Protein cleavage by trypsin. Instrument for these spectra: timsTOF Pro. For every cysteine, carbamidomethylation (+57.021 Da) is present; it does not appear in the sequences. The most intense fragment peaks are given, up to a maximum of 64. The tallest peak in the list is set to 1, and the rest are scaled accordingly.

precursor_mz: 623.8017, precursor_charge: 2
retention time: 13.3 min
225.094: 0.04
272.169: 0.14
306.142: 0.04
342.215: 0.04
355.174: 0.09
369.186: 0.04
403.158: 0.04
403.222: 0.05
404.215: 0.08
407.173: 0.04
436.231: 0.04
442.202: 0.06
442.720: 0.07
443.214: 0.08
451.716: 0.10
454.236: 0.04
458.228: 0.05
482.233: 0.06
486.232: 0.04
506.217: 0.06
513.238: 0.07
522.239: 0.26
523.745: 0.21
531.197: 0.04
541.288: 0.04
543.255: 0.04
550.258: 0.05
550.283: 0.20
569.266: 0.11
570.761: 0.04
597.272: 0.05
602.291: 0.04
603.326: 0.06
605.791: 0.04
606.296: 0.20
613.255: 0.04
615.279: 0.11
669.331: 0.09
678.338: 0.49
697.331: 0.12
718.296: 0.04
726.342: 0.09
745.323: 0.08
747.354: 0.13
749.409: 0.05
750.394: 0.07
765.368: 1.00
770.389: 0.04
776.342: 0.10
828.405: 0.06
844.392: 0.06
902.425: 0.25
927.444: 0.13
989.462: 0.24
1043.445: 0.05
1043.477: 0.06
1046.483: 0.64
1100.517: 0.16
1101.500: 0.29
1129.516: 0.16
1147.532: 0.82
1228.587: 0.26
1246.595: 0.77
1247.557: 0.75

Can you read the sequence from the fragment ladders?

From precursor m/z 623.8017 and charge 2+, the neutral mass comes to 1245.589 Da.

y series | from C-terminus | start H2O + H+ (19.018):
y2 272.169: +253.151 = possibly P + R
y4 550.283: +278.114 = possibly F + M
y5 678.338: +128.055 = Q
y6 765.368: +87.030 = S
y7 902.425: +137.057 = H
y8 989.462: +87.037 = S
y9 1046.483: +57.021 = G
y10 1147.532: +101.049 = T
Remaining mass between the last y ion and MH+: 99.06 = V

b ions read from the N-terminal end; the starting point is a proton (1.007):
b ion 482.233: +481.226 = residues not identified by this step
b ion 569.266: +87.033 = S
b ion 697.331: +128.065 = Q
b ion 844.392: +147.061 = F
Remainder from the last b ion to MH+ minus water: 384.19 = residues not identified by this step

The complement of y 272.169 lies 131.04 from b 844.392: M

Together the steps give VTGSHSQFM<gap 253.151>, with each open stretch written as its mass.

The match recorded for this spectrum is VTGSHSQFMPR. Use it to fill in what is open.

PR accounts for the 253.151 gap (calc. 253.154).
Its calculated mass is 1245.592 Da, and the precursor gives 1245.589.

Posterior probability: 0.99
Labelled peaks:
y2: 272.17
internal QFM: 407.17
y7-H2O²⁺: 442.72
y7²⁺: 451.72
a5: 454.24
b5: 482.23
y8-H2O²⁺: 486.23
y9²⁺: 523.75
y4: 550.28
b6: 569.27
parent-NH3²⁺: 615.28
a7: 669.33
y5: 678.34
b7: 697.33
y6-H2O: 747.35
y6: 765.37
b8: 844.39
y7: 902.43
y8: 989.46
y9: 1046.48
y10-H2O: 1129.52
y10: 1147.53
parent: 1246.60